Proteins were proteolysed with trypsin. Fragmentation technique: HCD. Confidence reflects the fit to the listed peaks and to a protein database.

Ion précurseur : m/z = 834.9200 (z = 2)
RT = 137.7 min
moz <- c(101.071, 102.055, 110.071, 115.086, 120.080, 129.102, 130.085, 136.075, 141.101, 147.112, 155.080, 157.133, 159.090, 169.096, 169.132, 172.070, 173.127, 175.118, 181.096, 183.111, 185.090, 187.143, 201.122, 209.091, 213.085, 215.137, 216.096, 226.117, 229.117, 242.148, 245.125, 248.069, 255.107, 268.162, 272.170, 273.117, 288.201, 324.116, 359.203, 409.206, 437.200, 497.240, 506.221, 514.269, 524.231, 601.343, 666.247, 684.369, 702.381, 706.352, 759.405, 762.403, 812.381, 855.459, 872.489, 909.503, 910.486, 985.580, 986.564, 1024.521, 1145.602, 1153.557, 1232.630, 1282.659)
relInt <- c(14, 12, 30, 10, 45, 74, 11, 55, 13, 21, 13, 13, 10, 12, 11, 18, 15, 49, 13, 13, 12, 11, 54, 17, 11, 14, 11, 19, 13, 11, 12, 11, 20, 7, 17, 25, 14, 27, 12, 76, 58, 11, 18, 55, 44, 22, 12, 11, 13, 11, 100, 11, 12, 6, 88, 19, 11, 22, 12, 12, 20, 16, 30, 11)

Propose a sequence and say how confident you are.
(pyro)-QPDISC(cam)ILGTGGKSPR, firm, 99%

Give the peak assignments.
- 175.118: y1
- 272.170: y2
- 359.203: y3
- 601.343: y6
- 702.381: y7
- 759.405: y8
- 872.489: y9
- 985.580: y10
- 1145.602: y11
- 1232.630: y12
- 209.091: b2
- 324.116: b3
- 437.200: b4
- 524.231: b5
- 684.369: y7-H2O
- 855.459: y9-NH3
- 506.221: b5-H2O
- 666.247: b6-H2O
- 181.096: a2
- 409.206: a4
- 216.096: internal GTG
- 273.117: internal GTGG
- 101.071: Imm-Q

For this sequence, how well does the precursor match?
The calculated value is m/z 834.9223, and the resulting error is -2.8 ppm.

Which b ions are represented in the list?
b2, b3, b4 and b5.